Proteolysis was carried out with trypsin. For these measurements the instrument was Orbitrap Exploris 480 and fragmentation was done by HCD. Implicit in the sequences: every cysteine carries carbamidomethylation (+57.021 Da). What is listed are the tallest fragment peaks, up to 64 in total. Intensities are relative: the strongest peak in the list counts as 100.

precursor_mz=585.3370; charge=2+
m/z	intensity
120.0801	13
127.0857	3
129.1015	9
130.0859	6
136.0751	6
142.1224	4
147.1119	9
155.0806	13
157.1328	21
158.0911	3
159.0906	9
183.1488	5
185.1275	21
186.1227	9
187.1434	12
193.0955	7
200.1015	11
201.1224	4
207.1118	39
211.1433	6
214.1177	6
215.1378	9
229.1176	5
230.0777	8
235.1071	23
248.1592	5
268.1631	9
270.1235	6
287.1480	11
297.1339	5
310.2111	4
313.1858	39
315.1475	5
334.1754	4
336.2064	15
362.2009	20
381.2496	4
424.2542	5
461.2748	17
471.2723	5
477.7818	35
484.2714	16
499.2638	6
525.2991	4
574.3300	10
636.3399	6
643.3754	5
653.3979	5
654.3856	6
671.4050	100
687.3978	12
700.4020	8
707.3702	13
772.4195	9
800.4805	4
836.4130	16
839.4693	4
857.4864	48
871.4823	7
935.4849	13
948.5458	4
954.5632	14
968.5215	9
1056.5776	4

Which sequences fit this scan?
LAQWPIVNTK
Reliability: very strong
Alternatives: nothing close

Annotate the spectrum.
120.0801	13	n/a
127.0857	3	n/a
129.1015	9	y1-H2O
130.0859	6	y1-NH3
136.0751	6	n/a
142.1224	4	n/a
147.1119	9	y1
155.0806	13	n/a
157.1328	21	a2
158.0911	3	n/a
159.0906	9	W immonium
183.1488	5	int. PI-CO
185.1275	21	b2
186.1227	9	int. VN-CO
187.1434	12	n/a
193.0955	7	n/a
200.1015	11	int. AQ
201.1224	4	n/a
207.1118	39	n/a
211.1433	6	int. PI
214.1177	6	int. VN
215.1378	9	n/a
229.1176	5	n/a
230.0777	8	n/a
235.1071	23	n/a
248.1592	5	y2
268.1631	9	n/a
270.1235	6	n/a
287.1480	11	n/a
297.1339	5	n/a
310.2111	4	int. PIV
313.1858	39	b3
315.1475	5	n/a
334.1754	4	n/a
336.2064	15	y6++
362.2009	20	y3
381.2496	4	n/a
424.2542	5	int. PIVN
461.2748	17	n/a
471.2723	5	a4
477.7818	35	n/a
484.2714	16	y8-H2O++
499.2638	6	b4
525.2991	4	int. PIVNT
574.3300	10	n/a
636.3399	6	n/a
643.3754	5	n/a
653.3979	5	y6-H2O
654.3856	6	n/a
671.4050	100	y6
687.3978	12	n/a
700.4020	8	n/a
707.3702	13	n/a
772.4195	9	n/a
800.4805	4	n/a
836.4130	16	n/a
839.4693	4	y7-H2O
857.4864	48	y7
871.4823	7	n/a
935.4849	13	n/a
948.5458	4	n/a
954.5632	14	n/a
968.5215	9	y8-NH3
1056.5776	4	y9

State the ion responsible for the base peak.
The ion observed at m/z 671.4050 is y6. It represents the last 6 residues (PIVNTK), charge 1+.